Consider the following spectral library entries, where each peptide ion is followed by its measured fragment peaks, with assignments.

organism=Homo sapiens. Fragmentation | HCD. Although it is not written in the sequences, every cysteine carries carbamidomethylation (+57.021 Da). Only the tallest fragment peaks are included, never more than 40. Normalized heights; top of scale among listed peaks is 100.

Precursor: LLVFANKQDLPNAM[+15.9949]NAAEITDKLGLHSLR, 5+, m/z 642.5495
120.081/26 F immonium,129.102/57,175.119/24 y1,199.181/65 a2,212.103/22 internal-PN,
213.161/13 internal-LV,215.139/20 internal-IT,219.150/16,227.176/59 b2,241.155/84,
288.204/15 y2,312.192/100,429.734/16,462.295/22 y8^2,486.276/14,
512.296/15 y4,521.792/27,536.319/21,570.331/29 y10^2,626.871/22 y11^2,
632.864/16,633.357/19,673.377/33,682.401/50 y6,689.696/20 y19^3,
691.397/16 y12^2,726.912/49 y13^2,744.417/32,762.435/22 y14^2,795.485/28 y7,
817.423/17,819.454/27 y15^2,858.459/76,932.560/19,971.541/42,
1029.571/23 b9,1038.607/14 y9,1042.580/42,1139.650/22 y10,1142.660/15 b10
Reliability: 0.99

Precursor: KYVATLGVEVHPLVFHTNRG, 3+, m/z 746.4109
101.108/7 a1,110.071/48 H immonium,120.081/11 F immonium,129.102/100,136.076/13 Y immonium,
147.113/8,167.093/12,173.128/8,175.119/10,183.149/14 internal-PL-28,
211.144/7 internal-PL,247.144/14 internal-VF,275.137/7 b2-17,292.166/9 b2,330.202/9,
360.155/7,373.224/9 b3-18,390.210/7,391.235/9 b3,520.786/21 y9^2,
584.290/8 y5,694.838/10,731.356/14 y6,781.415/11 y14^2,830.423/11 y7,
837.956/8 y15^2,838.459/10 y15^2 iso1,888.481/11 y16^2,923.999/14 y17^2,924.504/19 y17^2 iso1,
943.528/7,961.531/7 b9,973.533/12 y18^2,983.539/20,1001.548/10,
1040.561/77 y9,1055.566/8,1060.602/10 b10,1177.619/24 y10,1405.734/7 y12
Reliability: 0.99

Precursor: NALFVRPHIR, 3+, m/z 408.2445
86.097/24 L/I immonium,87.056/12 a1,88.040/11,99.056/2,113.071/8,
120.081/10 F immonium,141.066/11,149.024/22,157.134/2,158.093/35 a2,
167.034/8,175.119/18 y1,186.087/16 b2,195.113/5,219.149/4,
233.164/3 internal-LF-28,237.124/9,240.134/2,254.151/2,261.160/2 internal-LF,
265.120/8,299.172/4 b3,339.711/5 y5^2,373.557/5,382.892/7,
389.162/6,389.246/18 y6^2,390.890/4,396.893/12,403.246/3 internal-FVR,
454.269/5 y7-17^2,462.780/100 y7^2,511.308/2,519.323/66 y8^2,522.317/12 y4,
554.841/18 y9^2,559.832/21,661.386/3 y5-17,750.441/3,760.455/2 y6-17
Reliability: 0.99

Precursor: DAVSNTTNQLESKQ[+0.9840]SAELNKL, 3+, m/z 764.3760
159.077/39 a2,187.071/100 b2,187.108/12,202.082/7,241.118/15,
244.129/7,258.145/11 a3,261.156/28,286.140/49 b3,303.130/7,
355.161/8 b4-18,373.172/14 b4,374.240/24 y3,503.282/20,559.794/9 y10^2,
574.319/17,661.352/40,772.380/6,789.410/27,801.908/13 y14^2,
843.921/7 y15-17^2,852.432/21 y15^2,894.449/6 y16-17^2,902.956/23 y16^2,951.467/9 y17-17^2,
959.977/25 y17^2,985.977/11,994.487/13 y18-18^2,994.982/41 y18-17^2,1003.493/89 y18^2,
1031.548/10 y9,1044.519/7 y19-17^2,1053.029/10 y19^2,1118.580/39 y10,1247.623/39 y11,
1360.707/21 y12,1488.764/7 y13,1489.770/8 y13 iso1,1602.812/7 y14,1603.811/9 y14 iso1
Reliability: 0.85
Close rivals: DAVSNTTNQLESKQSAELN[+0.9840]KL (confidence 0.05)

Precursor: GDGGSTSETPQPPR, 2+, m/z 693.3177
175.119/8 y1,230.077/6 b3,241.094/7,269.089/6 b4-18,272.172/8 y2,
285.120/6,287.097/8 b4,299.098/5,328.125/5,338.110/6,
352.197/6 y3-17,356.120/15 b5-18,369.224/80 y3,374.130/8 b5,421.148/4,
439.156/10,440.145/4,457.168/9 b6-18,475.176/4 b6,497.283/4 y4,
526.189/6,532.261/4,544.204/4 b7-18,594.335/100 y5,655.230/8,
675.308/7,684.304/6,695.382/55 y6,738.274/5,756.280/7,
774.286/8 b9-18,792.308/6,824.424/42 y7,893.449/7 y8-18,911.457/68 y8,
999.400/5 b11-18,1012.506/44 y9,1017.416/6 b11,1063.520/5,1099.535/12 y10
Reliability: 0.99